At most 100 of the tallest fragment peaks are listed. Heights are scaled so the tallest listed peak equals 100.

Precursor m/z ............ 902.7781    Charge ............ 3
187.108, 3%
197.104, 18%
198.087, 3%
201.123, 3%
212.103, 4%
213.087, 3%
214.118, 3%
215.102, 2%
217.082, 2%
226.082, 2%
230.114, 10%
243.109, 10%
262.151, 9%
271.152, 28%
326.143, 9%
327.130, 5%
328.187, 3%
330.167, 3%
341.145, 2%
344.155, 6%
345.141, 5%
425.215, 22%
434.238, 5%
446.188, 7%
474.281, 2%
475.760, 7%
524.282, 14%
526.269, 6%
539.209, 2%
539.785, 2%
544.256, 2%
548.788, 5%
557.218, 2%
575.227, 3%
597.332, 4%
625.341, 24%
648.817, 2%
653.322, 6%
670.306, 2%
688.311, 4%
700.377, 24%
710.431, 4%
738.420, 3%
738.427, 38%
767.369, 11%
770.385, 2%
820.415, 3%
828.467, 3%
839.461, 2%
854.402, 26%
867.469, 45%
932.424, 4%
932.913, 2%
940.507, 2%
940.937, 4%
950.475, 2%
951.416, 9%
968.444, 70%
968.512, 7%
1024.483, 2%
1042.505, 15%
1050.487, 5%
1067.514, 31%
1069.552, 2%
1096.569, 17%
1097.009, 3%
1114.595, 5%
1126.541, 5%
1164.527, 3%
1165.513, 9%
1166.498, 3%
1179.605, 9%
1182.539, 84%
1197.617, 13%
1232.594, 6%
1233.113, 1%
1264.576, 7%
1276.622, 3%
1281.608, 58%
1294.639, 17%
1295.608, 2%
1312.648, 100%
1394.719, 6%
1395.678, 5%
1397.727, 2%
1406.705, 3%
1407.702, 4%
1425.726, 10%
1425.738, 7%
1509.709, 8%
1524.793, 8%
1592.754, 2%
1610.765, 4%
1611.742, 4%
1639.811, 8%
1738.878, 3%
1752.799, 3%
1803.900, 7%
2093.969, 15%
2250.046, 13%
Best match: (+57.02)-GRPGTVIETQTDIVDVNSNEVYSR
Estimated confidence: low
Other possibilities: none found
Precursor neutral mass: 2705.312 Da
Fragment assignments:
  187.108 int(VD-CO)
  201.123 int(TV)
  212.103 int(TQ-H2O)
  214.118 int(VN)
  215.102 int(VD)
  217.082 int(TD)
  230.114 int(TQ)
  262.151 y2
  271.152 b2
  327.130 int(QTD-H2O)
  328.187 int(DIV)
  330.167 int(TDI)
  345.141 int(QTD)
  425.215 y3
  434.238 b8^2
  446.188 int(TQTD)
  475.760 b9-H2O^2
  524.282 y4
  526.269 b5
  539.785 b10-H2O^2
  548.788 b10^2
  625.341 b6
  653.322 y5
  710.431 a7
  738.427 b7
  767.369 y6
  820.415 b15^2
  854.402 y7
  867.469 b8
  951.416 y8-NH3
  968.444 y8
  968.512 b9
  1050.487 y9-NH3
  1067.514 y9
  1096.569 b10
  1164.527 y10-H2O
  1165.513 y10-NH3
  1179.605 b11-H2O
  1182.539 y10
  1197.617 b11
  1264.576 y11-NH3
  1281.608 y11
  1294.639 b12-H2O
  1295.608 b12-NH3
  1312.648 b12
  1407.702 b13-H2O
  1425.738 b13
  1509.709 y13
  1524.793 b14
  1592.754 y14-H2O
  1610.765 y14
  1639.811 b15
  1738.878 b16

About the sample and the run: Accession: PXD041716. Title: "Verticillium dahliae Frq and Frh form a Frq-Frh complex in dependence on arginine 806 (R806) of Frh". The sample was taken from Verticillium dahliae JR2. Conditions of this sample: strain: JR2; material: mycelium; medium: simulated xylem medium; time: 2 days; extract: GFP pull-down eluate. enzyme=trypsin. The mass spectrometer used for acquisition was Q Exactive HF. Multiply charged fragments may be listed at their singly charged m/z, since the data were charge-deconvoluted.